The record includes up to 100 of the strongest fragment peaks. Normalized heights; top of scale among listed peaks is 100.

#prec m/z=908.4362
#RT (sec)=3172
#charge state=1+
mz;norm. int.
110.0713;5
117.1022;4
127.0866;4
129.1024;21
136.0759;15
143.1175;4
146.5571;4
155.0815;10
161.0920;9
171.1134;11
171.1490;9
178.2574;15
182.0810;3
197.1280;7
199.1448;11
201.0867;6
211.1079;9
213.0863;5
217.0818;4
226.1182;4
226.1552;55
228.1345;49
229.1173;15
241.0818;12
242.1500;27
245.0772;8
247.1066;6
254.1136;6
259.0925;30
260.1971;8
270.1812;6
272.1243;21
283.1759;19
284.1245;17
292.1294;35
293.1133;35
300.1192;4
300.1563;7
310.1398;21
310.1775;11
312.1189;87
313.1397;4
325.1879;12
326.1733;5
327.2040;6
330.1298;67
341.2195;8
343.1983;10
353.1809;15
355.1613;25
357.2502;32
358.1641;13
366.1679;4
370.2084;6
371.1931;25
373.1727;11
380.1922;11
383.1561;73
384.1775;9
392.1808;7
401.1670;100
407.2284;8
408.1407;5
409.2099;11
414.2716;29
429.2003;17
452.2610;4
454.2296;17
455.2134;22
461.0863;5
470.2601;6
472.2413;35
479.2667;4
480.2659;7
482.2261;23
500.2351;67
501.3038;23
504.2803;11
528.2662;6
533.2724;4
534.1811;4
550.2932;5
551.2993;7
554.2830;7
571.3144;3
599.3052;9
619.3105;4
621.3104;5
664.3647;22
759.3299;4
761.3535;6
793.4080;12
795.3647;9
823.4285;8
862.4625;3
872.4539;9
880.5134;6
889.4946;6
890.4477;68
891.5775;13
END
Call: EEAAVVQY
How sure: firm
Modifications: none
Formula: C40H61N9O15
Monoisotopic mass: 907.4287 Da
Error: +0.2 ppm
Intensity explained: 37%
Species: Homo sapiens
Fragment annotation:
| m/z | ion |
|---|---|
| 136.0759 | immonium Y |
| 182.0810 | y1 |
| 242.1500 | AAV internal |
| 254.1136 | EAA-H2O internal |
| 259.0925 | b2 |
| 270.1812 | AVV internal |
| 272.1243 | EAA internal |
| 292.1294 | y2-H2O |
| 310.1398 | y2 |
| 327.2040 | VVQ internal |
| 330.1298 | b3 |
| 341.2195 | AAVV internal |
| 371.1931 | EAAV internal |
| 373.1727 | a4 |
| 383.1561 | b4-H2O |
| 401.1670 | b4 |
| 409.2099 | y3 |
| 472.2413 | a5 |
| 482.2261 | b5-H2O |
| 500.2351 | b5 |
| 599.3052 | b6 |

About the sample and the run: The sample analysed here came from Homo sapiens. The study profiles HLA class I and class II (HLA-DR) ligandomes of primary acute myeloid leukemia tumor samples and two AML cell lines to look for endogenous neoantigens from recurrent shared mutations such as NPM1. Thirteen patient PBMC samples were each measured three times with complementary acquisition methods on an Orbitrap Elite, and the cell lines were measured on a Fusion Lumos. Experimental condition: clinical group: acute myeloid leukemia; extract: HLA-bound peptides (immunoprecipitation). Proteolytic digestion was not part of the sample preparation. The method of fragmentation was HCD.